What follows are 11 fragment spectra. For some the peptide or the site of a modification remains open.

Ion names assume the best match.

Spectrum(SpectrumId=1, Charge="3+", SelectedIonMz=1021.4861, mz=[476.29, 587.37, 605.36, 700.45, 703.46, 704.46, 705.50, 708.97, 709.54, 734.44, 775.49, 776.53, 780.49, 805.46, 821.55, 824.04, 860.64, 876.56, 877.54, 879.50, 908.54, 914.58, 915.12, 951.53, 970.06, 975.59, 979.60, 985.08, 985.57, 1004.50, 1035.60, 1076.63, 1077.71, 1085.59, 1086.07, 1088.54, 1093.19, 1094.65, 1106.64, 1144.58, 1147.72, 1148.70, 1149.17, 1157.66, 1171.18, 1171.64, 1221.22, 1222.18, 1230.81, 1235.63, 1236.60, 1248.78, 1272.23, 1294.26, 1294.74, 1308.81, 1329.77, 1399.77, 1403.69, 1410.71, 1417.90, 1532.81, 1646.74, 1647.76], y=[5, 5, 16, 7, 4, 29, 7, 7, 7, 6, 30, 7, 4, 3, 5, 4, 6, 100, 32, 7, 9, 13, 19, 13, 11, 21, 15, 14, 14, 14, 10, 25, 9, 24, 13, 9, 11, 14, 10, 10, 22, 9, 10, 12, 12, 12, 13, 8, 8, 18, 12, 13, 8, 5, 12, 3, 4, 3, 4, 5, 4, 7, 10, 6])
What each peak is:
| m/z | ion |
|---|---|
| 876.56 | y(8) |
| 877.54 | y(8) isotope |
| 775.49 | y(7) |
| 704.46 | y(6) |
| 1076.63 | y(10) |
| 1147.72 | y(11) |
| 975.59 | y(9) |
| 1235.63 | b(12) |
| 605.36 | y(5) |
| 985.08 | b(20)-H2O++ |
| 1248.78 | y(12) |
| 914.58 | y(18)++ |
| 1171.18 | b(24)-H2O++ |
| 1236.60 | b(12) isotope |
| 970.06 | y(19)-H2O++ |
| 1144.58 | b(23)++ |
| 1035.60 | y(20)++ or b(21)-H2O++ |
| 1106.64 | b(11) |
| 1646.74 | b(16) |
| 1077.71 | y(10) isotope |
| 1088.54 | b(11)-H2O |
| 1148.70 | y(11) isotope |
| 1230.81 | y(12)-H2O |
| 1272.23 | y(25)++ |
| 708.97 | y(14)++ |
| 879.50 | b(8) |
| 776.53 | y(7) isotope |
| 705.50 | y(6) isotope |
| 1647.76 | b(16) isotope |
| 476.29 | y(4) |
| 821.55 | y(16)-H2O++ |
| 587.37 | y(5)-H2O |
| 1294.26 | b(26)++ |
| 824.04 | b(16)++ |
| 1403.69 | b(14) |
Putative IDs:
#1 GFDEATEEGGIEPAKDPATATVTAVQ(+0.98)NNTK 0.80
#2 GFDEATEEGGIEPAKDPATATVTAVQNN(+0.98)TK 0.10
#3 GFDEATEEGGIEPAKDPATATVTAVQN(+0.98)NTK 0.10

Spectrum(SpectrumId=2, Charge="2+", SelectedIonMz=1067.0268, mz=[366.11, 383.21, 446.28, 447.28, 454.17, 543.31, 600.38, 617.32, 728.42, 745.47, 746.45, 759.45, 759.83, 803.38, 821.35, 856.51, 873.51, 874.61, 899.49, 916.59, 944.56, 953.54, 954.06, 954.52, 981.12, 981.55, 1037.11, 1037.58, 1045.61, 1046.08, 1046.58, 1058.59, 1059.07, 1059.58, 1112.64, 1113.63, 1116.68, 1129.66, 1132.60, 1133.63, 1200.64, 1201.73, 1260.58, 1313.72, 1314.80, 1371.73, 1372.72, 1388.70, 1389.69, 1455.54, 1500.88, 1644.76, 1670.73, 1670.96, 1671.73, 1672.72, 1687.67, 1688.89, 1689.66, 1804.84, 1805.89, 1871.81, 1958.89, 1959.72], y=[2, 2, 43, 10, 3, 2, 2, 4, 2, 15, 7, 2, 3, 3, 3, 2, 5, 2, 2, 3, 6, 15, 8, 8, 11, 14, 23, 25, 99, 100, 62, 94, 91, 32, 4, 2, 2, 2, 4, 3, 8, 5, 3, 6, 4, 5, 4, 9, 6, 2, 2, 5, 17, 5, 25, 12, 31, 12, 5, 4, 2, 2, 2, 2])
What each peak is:
| m/z | ion |
|---|---|
| 446.28 | y(4) |
| 1687.67 | b(15) |
| 1670.73 | b(15)-NH3 |
| 745.47 | y(7) |
| 981.12 | y(18)++ |
| 447.28 | y(4) isotope |
| 1388.70 | b(12) |
| 1200.64 | y(12) |
| 746.45 | y(7) isotope |
| 1389.69 | b(12) isotope |
| 1313.72 | y(13) |
| 944.56 | y(9) |
| 1201.73 | y(12) isotope |
| 873.51 | y(8) |
| 1644.76 | y(15)-H2O |
| 1371.73 | b(12)-NH3 |
| 1132.60 | b(9) |
| 1112.64 | y(11)-NH3 |
| 1372.72 | b(12)-NH3 isotope |
| 1804.84 | y(17) |
| 1314.80 | y(13) isotope |
| 617.32 | b(5)-NH3 |
| 803.38 | b(6)-NH3 |
| 916.59 | b(7)-NH3 |
| 1133.63 | b(9) isotope |
| 1260.58 | b(11) |
| 454.17 | b(4)-NH3 |
| 728.42 | y(7)-NH3 |
| 1129.66 | y(11) |
| 383.21 | b(3)-NH3 |
| 1959.72 | b(18) isotope |
| 874.61 | y(8) isotope |
| 1113.63 | y(11)-NH3 isotope |
| 1958.89 | b(18) |
| 1805.89 | y(17) isotope |
| 543.31 | y(5)-H2O |
Putative IDs:
#1 (+43.01)-ERAAYWLAQGAQPSDTVAR 0.85
Explained intensity: 27%
Cleavages seen: 11 of 18
Order not shown by the fragments: A3-W6, P13-D15, T16-A18

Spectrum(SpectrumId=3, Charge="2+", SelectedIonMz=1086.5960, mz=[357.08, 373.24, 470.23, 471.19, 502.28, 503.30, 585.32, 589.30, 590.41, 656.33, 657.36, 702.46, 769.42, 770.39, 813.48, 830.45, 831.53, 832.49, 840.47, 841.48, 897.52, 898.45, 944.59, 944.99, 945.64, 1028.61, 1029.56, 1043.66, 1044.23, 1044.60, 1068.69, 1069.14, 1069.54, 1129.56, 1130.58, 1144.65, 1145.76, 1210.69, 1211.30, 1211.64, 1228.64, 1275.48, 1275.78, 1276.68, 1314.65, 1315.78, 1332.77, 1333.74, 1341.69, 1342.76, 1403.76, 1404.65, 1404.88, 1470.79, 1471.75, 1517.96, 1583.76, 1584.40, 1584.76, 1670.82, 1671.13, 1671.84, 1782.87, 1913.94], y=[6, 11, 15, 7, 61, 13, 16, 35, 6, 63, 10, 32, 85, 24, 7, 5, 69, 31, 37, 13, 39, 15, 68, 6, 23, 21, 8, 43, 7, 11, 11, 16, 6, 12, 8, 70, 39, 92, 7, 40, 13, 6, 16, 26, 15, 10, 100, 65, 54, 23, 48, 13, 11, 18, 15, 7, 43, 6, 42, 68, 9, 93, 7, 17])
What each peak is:
| m/z | ion |
|---|---|
| 1332.77 | y(12) |
| 1210.69 | b(12)-H2O |
| 769.42 | b(7) |
| 1144.65 | y(10) |
| 831.53 | y(7) |
| 944.59 | y(8) |
| 1670.82 | b(16) |
| 1333.74 | y(12) isotope |
| 656.33 | b(6) |
| 502.28 | y(4) |
| 1341.69 | b(13) |
| 1403.76 | y(13) |
| 1583.76 | b(15) |
| 1043.66 | y(9) |
| 897.52 | b(9) |
| 1145.76 | y(10) isotope |
| 840.47 | b(8) |
| 589.30 | y(5) |
| 702.46 | y(6) |
| 832.49 | y(7) isotope |
| 770.39 | b(7) isotope |
| 1342.76 | b(13) isotope |
| 1028.61 | b(10) |
| 1470.79 | b(14) |
| 585.32 | b(5) |
| 1275.78 | y(11) |
| 1314.65 | y(12)-H2O |
| 898.45 | b(9) isotope |
| 1471.75 | b(14) isotope |
| 470.23 | b(4) |
| 841.48 | b(8) isotope |
| 1404.65 | y(13) isotope |
| 503.30 | y(4) isotope |
| 1228.64 | b(12) |
| 1129.56 | b(11) |
| 373.24 | y(3) |
| 657.36 | b(6) isotope |
| 1315.78 | y(12)-H2O isotope |
| 1130.58 | b(11) isotope |
| 1029.56 | b(10) isotope |
| 1782.87 | b(17)-NH3 |
| 813.48 | y(7)-H2O |
| 590.41 | y(5) isotope |
| 357.08 | b(3) |
Putative IDs:
#1 (+43.01)-AEILDAIAGMTVLELSELIK 0.90
Explained intensity: 80%
Cleavages seen: 15 of 19
Order not shown by the fragments: A1-I3, L18-K20

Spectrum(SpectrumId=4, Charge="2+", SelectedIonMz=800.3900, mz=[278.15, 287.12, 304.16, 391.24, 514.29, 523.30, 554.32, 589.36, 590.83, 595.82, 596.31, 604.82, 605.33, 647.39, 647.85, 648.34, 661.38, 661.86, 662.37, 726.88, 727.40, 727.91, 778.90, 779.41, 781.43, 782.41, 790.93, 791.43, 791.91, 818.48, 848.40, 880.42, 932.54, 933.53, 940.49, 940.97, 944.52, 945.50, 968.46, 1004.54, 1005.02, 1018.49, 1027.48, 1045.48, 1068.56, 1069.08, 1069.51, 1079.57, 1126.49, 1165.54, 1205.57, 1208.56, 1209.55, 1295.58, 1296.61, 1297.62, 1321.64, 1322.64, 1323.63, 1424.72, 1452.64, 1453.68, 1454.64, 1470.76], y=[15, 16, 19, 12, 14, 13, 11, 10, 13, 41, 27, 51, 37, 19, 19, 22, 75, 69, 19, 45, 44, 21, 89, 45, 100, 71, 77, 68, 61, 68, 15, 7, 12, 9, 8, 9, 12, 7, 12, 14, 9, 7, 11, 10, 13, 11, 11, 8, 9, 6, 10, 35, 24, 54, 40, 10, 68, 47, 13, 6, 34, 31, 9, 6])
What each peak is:
| m/z | ion |
|---|---|
| 781.43 | b(7) |
| 790.93 | precursor-H2O++ |
| 661.38 | b(11)++ |
| 818.48 | y(6) |
| 1321.64 | b(11) |
| 1295.58 | y(11) |
| 604.82 | b(10)++ |
| 1322.64 | b(11) isotope |
| 1296.61 | y(11) isotope |
| 1208.56 | b(10) |
| 1452.64 | b(12) |
| 1453.68 | b(12) isotope |
| 1209.55 | b(10) isotope |
| 648.34 | b(6)-H2O or y(11)++ |
| 304.16 | b(2) |
| 287.12 | b(2)-NH3 |
| 278.15 | y(2) |
| 1004.54 | y(8) |
| 590.83 | y(10)-H2O++ |
| 523.30 | b(9)++ |
| 944.52 | b(8) |
| 391.24 | y(3) |
| 554.32 | y(4) |
| 1027.48 | b(9)-H2O |
| 1045.48 | b(9) |
| 945.50 | b(8) isotope |
| 1424.72 | a(12) |
Putative IDs:
#1 FRPGHADYTYLMK at M+1 0.90
Explained intensity: 50%
Cleavages seen: 8 of 12
Order not shown by the fragments: F1-R2, P3-H5, A6-D7

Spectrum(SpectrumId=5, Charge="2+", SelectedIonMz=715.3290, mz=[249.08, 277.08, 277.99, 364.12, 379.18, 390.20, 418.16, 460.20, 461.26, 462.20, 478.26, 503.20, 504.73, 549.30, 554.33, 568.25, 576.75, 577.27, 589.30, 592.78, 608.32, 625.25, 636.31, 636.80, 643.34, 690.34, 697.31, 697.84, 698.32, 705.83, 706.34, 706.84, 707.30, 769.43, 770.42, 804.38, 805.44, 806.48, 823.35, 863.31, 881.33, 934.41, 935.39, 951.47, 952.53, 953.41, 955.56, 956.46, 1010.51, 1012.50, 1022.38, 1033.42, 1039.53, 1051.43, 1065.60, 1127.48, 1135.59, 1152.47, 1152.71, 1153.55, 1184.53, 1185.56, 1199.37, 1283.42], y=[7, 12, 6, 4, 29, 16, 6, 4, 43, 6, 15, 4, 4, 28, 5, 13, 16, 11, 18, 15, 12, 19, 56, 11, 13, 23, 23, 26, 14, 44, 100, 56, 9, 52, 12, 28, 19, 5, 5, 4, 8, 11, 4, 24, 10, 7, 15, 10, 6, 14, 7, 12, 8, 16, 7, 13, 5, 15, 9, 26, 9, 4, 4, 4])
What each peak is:
| m/z | ion |
|---|---|
| 706.34 | precursor-H2O++ |
| 636.31 | y(12)++ |
| 769.43 | y(7) |
| 461.26 | y(4)-NH3 |
| 379.18 | y(3) |
| 549.30 | y(5) |
| 1051.43 | b(11) |
| 390.20 | a(5) |
| 478.26 | y(4) |
| 592.78 | y(11)++ |
| 955.56 | y(8) |
| 1012.50 | y(9) |
| 1127.48 | y(10) |
| 1033.42 | b(11)-H2O |
| 770.42 | y(7) isotope |
| 934.41 | b(10)-H2O |
| 956.46 | y(8) isotope |
| 1184.53 | y(11) |
| 881.33 | b(9) |
| 462.20 | y(4)-NH3 isotope |
| 418.16 | b(5) |
| 460.20 | y(4)-H2O |
| 863.31 | b(9)-H2O |
| 1185.56 | y(11) isotope |
Putative IDs:
#1 SASGN(+0.98)GWGYAVFGR 0.99
Explained intensity: 48%
Cleavages seen: 9 of 13
Order not shown by the fragments: S1-A2, G8-Y9, F12-R14

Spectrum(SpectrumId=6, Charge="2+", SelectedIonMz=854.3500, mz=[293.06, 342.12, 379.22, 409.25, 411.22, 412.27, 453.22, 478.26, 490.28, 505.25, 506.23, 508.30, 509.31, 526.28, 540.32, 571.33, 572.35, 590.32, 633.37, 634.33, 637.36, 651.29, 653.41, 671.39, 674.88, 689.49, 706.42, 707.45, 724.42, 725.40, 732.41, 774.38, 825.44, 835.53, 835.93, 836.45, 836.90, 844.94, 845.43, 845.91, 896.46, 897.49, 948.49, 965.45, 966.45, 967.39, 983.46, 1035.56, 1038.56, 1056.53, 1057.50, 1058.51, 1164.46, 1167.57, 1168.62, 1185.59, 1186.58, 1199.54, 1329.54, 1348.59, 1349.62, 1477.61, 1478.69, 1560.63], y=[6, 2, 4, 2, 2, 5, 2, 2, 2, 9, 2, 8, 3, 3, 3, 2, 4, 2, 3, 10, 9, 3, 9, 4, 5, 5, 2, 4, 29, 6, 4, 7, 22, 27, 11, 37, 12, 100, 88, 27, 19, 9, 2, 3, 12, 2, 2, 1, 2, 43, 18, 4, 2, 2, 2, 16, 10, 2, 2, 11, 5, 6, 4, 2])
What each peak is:
| m/z | ion |
|---|---|
| 844.94 | precursor-H2O++ |
| 1056.53 | y(9) |
| 724.42 | y(6) |
| 825.44 | y(7) |
| 896.46 | y(8) |
| 1057.50 | y(9) isotope |
| 1185.59 | y(10) |
| 966.45 | b(8)-NH3 |
| 1348.59 | y(11) |
| 634.33 | b(5)-NH3 |
| 1186.58 | y(10) isotope |
| 897.49 | y(8) isotope |
| 505.25 | b(4)-NH3 |
| 637.36 | y(5) |
| 508.30 | y(4) |
| 1477.61 | y(12) |
| 725.40 | y(6) isotope |
| 674.88 | y(11)++ |
| 1349.62 | y(11) isotope |
| 1478.69 | y(12) isotope |
| 379.22 | y(3) |
| 707.45 | y(6)-NH3 |
| 633.37 | b(5)-H2O |
| 651.29 | b(5) |
| 965.45 | b(8)-H2O |
| 509.31 | y(4) isotope |
| 706.42 | y(6)-H2O |
| 1167.57 | y(10)-H2O |
| 506.23 | b(4)-NH3 isotope |
| 1038.56 | y(9)-H2O |
| 342.12 | b(3)-NH3 |
| 1560.63 | b(13) |
| 1168.62 | y(10)-H2O isotope |
| 490.28 | y(4)-H2O |
| 1199.54 | b(10) |
| 967.39 | b(8)-NH3 isotope |
| 983.46 | b(8) |
Putative IDs:
#1 QTEYEC(+57.02)ATSEETMK at M+1 0.99
Explained intensity: 59%
Cleavages seen: 11 of 13
Order not shown by the fragments: Q1-T2, T12-M13

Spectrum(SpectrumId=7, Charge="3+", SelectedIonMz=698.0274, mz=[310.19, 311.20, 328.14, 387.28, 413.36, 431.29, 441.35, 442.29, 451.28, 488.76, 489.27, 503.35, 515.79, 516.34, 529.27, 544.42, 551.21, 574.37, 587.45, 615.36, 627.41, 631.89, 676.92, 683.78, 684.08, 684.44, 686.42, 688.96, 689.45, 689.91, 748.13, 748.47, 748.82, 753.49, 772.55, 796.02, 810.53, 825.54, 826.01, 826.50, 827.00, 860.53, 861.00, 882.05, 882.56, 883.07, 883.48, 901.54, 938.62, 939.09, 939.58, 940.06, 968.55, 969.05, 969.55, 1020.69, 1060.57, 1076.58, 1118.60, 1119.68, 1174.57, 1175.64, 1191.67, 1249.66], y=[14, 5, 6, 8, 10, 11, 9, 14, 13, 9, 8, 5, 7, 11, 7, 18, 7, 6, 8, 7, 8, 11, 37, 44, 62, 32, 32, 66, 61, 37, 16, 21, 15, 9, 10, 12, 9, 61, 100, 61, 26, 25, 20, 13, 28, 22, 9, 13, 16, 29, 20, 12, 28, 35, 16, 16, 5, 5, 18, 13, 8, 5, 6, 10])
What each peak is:
| m/z | ion |
|---|---|
| 968.55 | y(16)++ |
| 860.53 | y(14)++ |
| 544.42 | y(4) |
| 901.54 | y(7) |
| 451.28 | y(7)++ |
| 431.29 | y(3) |
| 772.55 | y(6) |
| 413.36 | y(3)-H2O |
| 753.49 | y(12)++ |
| 1191.67 | b(10) |
| 1076.58 | b(9) |
Putative IDs:
#1 (+43.01)-LSETLDRAFDEEVIRQK 0.35

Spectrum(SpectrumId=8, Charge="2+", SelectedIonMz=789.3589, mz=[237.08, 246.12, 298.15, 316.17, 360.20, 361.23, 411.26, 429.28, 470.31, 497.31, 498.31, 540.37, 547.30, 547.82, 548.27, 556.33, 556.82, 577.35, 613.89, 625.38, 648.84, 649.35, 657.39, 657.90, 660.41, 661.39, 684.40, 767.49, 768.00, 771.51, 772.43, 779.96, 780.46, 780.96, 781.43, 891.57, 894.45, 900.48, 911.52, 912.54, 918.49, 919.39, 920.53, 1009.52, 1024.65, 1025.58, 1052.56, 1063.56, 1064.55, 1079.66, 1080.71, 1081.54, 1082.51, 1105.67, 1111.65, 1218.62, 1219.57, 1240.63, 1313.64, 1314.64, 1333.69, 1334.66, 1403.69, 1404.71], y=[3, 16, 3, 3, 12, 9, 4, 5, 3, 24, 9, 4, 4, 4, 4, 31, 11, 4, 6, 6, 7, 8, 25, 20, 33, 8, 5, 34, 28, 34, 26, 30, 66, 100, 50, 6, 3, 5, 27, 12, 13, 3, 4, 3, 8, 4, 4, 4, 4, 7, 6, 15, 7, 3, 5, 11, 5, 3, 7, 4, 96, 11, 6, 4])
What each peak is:
| m/z | ion |
|---|---|
| 780.46 | precursor-H2O++ |
| 660.41 | y(5) |
| 556.33 | y(9)++ |
| 911.52 | y(7) |
| 657.39 | y(11)++ |
| 497.31 | y(4) |
| 1081.54 | b(9) |
| 918.49 | b(8) |
| 912.54 | y(7) isotope |
| 360.20 | y(3) |
| 1218.62 | b(10) |
| 498.31 | y(4) isotope |
| 661.39 | y(5) isotope |
| 649.35 | b(6)-H2O |
| 1024.65 | y(8) |
| 1313.64 | y(11) |
| 1082.51 | b(9) isotope |
| 613.89 | y(10)++ |
| 1403.69 | b(12) |
| 1219.57 | b(10) isotope |
| 1111.65 | y(9) |
| 900.48 | b(8)-H2O |
| 1404.71 | b(12) isotope |
| 1063.56 | b(9)-H2O |
| 1314.64 | y(11) isotope |
| 1025.58 | y(8) isotope |
| 894.45 | y(7)-NH3 |
| 919.39 | b(8) isotope |
Putative IDs:
#1 TYSN(+0.98)SLNHYHGQR 0.95
Explained intensity: 39%
Cleavages seen: 9 of 12
Order not shown by the fragments: T1-Y2, N7-H8, G11-Q12

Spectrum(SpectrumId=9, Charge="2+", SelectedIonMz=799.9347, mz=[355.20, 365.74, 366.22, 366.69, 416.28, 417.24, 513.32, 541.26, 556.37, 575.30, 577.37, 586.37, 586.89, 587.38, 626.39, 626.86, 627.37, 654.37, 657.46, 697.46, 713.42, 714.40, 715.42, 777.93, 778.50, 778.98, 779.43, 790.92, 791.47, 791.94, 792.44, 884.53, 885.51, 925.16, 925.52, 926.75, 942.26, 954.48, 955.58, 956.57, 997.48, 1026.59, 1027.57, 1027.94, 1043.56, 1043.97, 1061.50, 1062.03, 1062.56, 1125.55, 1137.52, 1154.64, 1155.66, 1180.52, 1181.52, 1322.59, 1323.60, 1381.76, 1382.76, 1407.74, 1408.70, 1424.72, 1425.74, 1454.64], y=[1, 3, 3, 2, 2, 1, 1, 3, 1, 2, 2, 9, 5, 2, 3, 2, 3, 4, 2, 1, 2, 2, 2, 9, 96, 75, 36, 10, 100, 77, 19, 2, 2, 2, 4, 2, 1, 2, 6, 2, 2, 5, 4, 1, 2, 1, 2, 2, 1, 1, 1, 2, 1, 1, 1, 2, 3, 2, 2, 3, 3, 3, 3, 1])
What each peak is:
| m/z | ion |
|---|---|
| 790.92 | precursor-H2O++ |
| 586.37 | y(10)++ |
| 955.58 | y(8)-NH3 |
| 925.52 | b(9) |
| 1424.72 | b(13) |
| 1425.74 | b(13) isotope |
| 1407.74 | b(13)-NH3 |
| 956.57 | y(8)-NH3 isotope |
| 884.53 | y(7)-NH3 |
| 657.46 | y(5)-NH3 |
Putative IDs:
#1 (+43.01)-AALEQAANLTRLER 0.70

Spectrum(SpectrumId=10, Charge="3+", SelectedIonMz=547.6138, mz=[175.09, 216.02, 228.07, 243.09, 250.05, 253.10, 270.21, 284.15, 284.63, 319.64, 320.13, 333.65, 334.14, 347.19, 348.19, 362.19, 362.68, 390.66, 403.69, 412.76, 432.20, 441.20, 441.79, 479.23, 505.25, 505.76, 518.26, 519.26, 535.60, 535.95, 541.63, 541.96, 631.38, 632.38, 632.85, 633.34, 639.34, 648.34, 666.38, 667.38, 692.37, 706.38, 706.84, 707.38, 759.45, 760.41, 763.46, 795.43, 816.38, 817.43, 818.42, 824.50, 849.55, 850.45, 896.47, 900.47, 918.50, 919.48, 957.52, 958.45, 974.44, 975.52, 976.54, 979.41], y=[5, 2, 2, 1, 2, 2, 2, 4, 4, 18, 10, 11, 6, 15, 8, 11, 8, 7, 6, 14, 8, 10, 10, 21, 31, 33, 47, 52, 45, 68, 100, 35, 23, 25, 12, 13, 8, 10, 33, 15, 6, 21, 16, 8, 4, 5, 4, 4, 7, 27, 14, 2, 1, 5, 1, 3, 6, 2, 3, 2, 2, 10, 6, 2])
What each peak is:
| m/z | ion |
|---|---|
| 541.63 | precursor-H2O+++ |
| 519.26 | y(5) |
| 666.38 | b(5) |
| 505.25 | b(9)++ |
| 817.43 | y(8) |
| 632.38 | y(6) |
| 479.23 | y(10)-H2O++ |
| 706.38 | b(6)-NH3 |
| 347.19 | y(3) |
| 667.38 | b(5) isotope |
| 412.76 | b(7)++ |
| 818.42 | y(8) isotope |
| 362.19 | b(6)++ |
| 333.65 | b(5)++ |
| 975.52 | y(10) |
| 441.20 | b(8)++ |
| 432.20 | b(8)-H2O++ or b(12)+++ |
| 976.54 | y(10) isotope |
| 918.50 | y(9) |
| 403.69 | b(7)-H2O++ |
| 760.41 | y(7) |
| 175.09 | y(1) |
| 957.52 | y(10)-H2O |
| 900.47 | y(9)-H2O |
| 919.48 | y(9) isotope |
| 270.21 | b(2) |
| 253.10 | b(2)-NH3 |
| 824.50 | b(7) |
Putative IDs:
#1 LRMQHGTGQLGN(+0.98)TAR 0.55
#2 LRMQHGTGQ(+0.98)LGNTAR 0.40

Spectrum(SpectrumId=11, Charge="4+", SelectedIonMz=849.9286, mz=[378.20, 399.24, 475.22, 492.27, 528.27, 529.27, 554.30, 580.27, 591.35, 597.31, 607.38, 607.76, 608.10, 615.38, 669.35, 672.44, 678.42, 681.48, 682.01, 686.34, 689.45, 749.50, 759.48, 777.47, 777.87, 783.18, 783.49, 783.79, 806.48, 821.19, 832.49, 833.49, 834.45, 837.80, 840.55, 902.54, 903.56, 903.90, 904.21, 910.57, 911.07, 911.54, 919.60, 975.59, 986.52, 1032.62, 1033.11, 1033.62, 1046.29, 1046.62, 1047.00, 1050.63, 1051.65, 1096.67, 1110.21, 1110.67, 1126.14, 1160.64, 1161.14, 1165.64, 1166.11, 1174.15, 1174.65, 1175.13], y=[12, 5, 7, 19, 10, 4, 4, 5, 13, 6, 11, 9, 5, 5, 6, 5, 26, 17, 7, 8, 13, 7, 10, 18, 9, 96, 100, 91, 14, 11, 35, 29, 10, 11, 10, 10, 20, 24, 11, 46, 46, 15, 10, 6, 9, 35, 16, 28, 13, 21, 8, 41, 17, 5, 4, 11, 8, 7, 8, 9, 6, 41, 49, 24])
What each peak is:
| m/z | ion |
|---|---|
| 783.49 | y(19)+++ |
| 910.57 | y(15)++ |
| 1050.63 | b(9) |
| 1174.15 | y(19)++ |
| 1032.62 | y(17)++ |
| 903.56 | y(22)+++ |
| 1051.65 | b(9) isotope |
| 681.48 | y(11)++ |
| 1046.29 | y(26)+++ |
| 689.45 | b(6) |
| 837.80 | b(14)++ |
| 986.52 | y(8) |
| 475.22 | y(4) |
Putative IDs:
#1 FLSQNVFTIPWDEPVFDPYDIREIN(+0.98)GRK 0.60
#2 FLSQNVFTIPWDEPVFDPYDIREINGR(+0.98)K 0.15
#3 FLSQNVFTIPWDEPVFDPYDIR(+0.98)EINGRK 0.05

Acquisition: Source species: Acidithiobacillus caldus. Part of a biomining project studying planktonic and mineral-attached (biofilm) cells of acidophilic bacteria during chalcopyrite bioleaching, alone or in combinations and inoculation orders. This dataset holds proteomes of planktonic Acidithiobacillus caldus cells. Protease used: trypsin. The measurements were made on LTQ Orbitrap Elite. Low-resolution MS/MS; allow 0.5 m/z on fragment masses.